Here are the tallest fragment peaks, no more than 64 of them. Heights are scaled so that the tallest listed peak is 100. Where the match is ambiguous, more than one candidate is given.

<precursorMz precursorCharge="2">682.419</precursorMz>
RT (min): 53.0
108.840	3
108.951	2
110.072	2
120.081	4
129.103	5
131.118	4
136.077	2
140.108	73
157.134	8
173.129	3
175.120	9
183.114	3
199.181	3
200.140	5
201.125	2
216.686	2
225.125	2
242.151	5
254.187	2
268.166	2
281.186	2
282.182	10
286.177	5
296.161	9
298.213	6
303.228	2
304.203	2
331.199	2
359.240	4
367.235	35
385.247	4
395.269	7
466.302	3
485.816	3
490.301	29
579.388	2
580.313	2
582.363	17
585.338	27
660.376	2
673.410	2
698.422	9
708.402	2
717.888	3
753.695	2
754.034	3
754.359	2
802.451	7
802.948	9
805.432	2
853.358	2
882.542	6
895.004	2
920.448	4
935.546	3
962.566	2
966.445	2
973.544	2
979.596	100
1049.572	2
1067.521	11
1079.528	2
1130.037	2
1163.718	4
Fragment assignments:
ion	m/z
a2	173.129
y1	175.120
b2-H2O	183.114
b2	201.125
int(K[+56.0262]P-CO)	254.187
int(TK[+56.0262]-H2O)	268.166
int(K[+56.0262]P)	282.182
int(TK[+56.0262])	286.177
int(K[+56.0262]I)	298.213
y3	359.240
b3-H2O	367.235
b3	385.247
int(PK[+56.0262]I)	395.269
int(K[+56.0262]PK[+56.0262])	466.302
y8++	490.301
int(K[+56.0262]PK[+56.0262]I)	579.388
y9++	582.363
y5	585.338
precursor-H2O++	673.410
y6	698.422
y7	882.542
y8-NH3	962.566
y8	979.596
y9	1163.718
Plausible peptides:
* VTK[+56.0262]PK[+56.0262]IPEAIR: 0.90
PTMs: propionylation on K3 and propionylation on K5; Formula: C63H110N16O17; Share of listed intensity explained: 59%; Cleavages seen: 7 of 10; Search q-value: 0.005; Protein's organism: Homo sapiens; Neutral mass: 1362.823 Da; Stretches of unproven order: V1-T2, P7-E8, A9-I10

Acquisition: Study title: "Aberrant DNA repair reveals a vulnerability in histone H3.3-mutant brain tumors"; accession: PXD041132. The analysed material came from Homo sapiens. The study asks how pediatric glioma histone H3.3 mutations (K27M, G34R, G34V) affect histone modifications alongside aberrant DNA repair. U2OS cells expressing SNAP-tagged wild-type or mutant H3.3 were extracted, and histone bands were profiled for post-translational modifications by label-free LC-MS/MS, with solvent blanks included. Recorded for this sample: strain: U2OS; material: cells (histone gel bands from total extract). Protein digestion was performed with trypsin. Fragmentation by HCD; spectra measured on Q Exactive HF.